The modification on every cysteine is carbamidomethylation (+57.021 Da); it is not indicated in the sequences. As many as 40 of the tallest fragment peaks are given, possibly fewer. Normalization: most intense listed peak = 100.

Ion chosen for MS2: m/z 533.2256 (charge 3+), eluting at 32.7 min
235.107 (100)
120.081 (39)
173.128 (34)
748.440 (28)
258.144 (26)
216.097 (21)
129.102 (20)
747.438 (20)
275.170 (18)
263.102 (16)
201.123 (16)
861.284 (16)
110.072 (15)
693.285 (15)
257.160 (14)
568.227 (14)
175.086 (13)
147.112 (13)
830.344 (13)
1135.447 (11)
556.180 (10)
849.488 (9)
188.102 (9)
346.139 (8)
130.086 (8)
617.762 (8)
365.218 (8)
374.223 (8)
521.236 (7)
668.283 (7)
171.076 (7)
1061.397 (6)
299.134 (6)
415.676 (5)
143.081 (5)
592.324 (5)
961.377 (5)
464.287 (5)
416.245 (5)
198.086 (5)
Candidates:
* DFTVSSMHGDMDQK (prob. 99%)
Modified residues: none | Elemental formula: C65H100N18O25S2 | Theoretical neutral mass: 1596.6548 Da | Bond coverage: 9 of 13 | Measured neutral mass: 1596.655 Da
Labelled peaks:
mz,ion
235.107,a2+
120.081,imm. F
173.128,internal TV-CO
258.144,y2-NH3+
129.102,y1-H2O+
275.170,y2+
263.102,b2+
201.123,internal TV
110.072,imm. H
693.285,y6+
257.160,y2-H2O+
568.227,y10++
147.112,y1+
830.344,y7+
1135.447,y10+
346.139,b3-H2O+
130.086,y1-NH3+
617.762,y11++
521.236,y4+
668.283,y12++
415.676,y7++
961.377,y8+

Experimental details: Material from Toxoplasma gondii GT1 was analysed. Digested with trypsin. Acquired on Q Exactive Plus.